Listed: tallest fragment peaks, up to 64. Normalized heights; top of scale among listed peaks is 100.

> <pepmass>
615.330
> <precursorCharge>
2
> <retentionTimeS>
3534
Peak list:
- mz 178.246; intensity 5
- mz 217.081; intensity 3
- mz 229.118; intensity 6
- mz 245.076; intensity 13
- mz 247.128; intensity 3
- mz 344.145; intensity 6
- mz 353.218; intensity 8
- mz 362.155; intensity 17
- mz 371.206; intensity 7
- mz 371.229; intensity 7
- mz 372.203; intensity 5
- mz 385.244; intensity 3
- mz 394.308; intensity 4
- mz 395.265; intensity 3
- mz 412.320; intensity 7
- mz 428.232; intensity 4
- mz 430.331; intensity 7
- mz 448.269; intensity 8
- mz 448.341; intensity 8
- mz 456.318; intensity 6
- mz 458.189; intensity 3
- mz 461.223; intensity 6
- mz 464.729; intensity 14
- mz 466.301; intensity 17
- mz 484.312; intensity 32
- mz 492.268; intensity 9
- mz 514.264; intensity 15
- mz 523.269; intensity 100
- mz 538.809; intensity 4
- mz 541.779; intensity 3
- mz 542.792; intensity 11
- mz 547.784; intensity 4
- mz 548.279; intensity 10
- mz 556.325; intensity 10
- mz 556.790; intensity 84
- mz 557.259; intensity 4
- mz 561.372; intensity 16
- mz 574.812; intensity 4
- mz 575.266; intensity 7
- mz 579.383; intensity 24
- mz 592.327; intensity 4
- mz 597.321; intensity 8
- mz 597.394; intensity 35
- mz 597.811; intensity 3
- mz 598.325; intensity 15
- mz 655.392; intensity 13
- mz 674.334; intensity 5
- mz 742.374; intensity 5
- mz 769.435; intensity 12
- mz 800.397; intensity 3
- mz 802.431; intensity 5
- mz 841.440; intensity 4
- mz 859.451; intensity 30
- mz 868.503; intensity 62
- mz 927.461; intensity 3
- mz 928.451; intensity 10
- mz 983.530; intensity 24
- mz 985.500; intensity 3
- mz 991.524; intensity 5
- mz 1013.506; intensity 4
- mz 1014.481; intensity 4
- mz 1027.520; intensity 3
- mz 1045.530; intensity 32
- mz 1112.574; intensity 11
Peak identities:
mz,ion
247.128,y2+ +EV
362.155,y3+ +D
461.223,y4+ +V
575.266,y5+ +N
674.334,y6+ +V
802.431,y7+ +K
859.451,y8+ +G
1045.530,y9+ +W
523.269,y9++
371.206,b3+ +ALW
428.232,b4+ +G
556.325,b5+ +K
655.392,b6+ +V
769.435,b7+ +N
868.503,b8+ +V
983.530,b9+ +D
492.268,b9++
1112.574,b10+ +E
556.790,b10++
229.118,y2-H2O+
344.145,y3-H2O+
557.259,y5-H2O+
841.440,y8-H2O+
1027.520,y9-H2O+
514.264,y9-H2O++
547.784,b10-H2O++
548.279,b10-NH3++
217.081,internal DE-CO
245.076,internal DE
372.203,internal WGK
458.189,internal NVDE
Top candidate: ALWGKVNVDEV (secure, 99%)
Backbone bonds with an ion: 9 of 10; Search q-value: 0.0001; Species: Homo sapiens; Measured neutral mass: 1228.645 Da; Order taken from the database: A1-L2

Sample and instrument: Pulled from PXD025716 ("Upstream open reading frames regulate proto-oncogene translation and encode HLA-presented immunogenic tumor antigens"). Sample source (organism): Homo sapiens. Recorded for this sample: material: CD34-enriched hematopoietic progenitor cells from mobilized blood; clinical group: benign (no hematological malignancy); extract: HLA class I peptides (W6/32 immunoaffinity); method: nano-LC-MS/MS, Orbitrap Fusion Lumos, CID, positive. There was no protease digestion in this experiment. Tandem mass spectra were obtained by CID.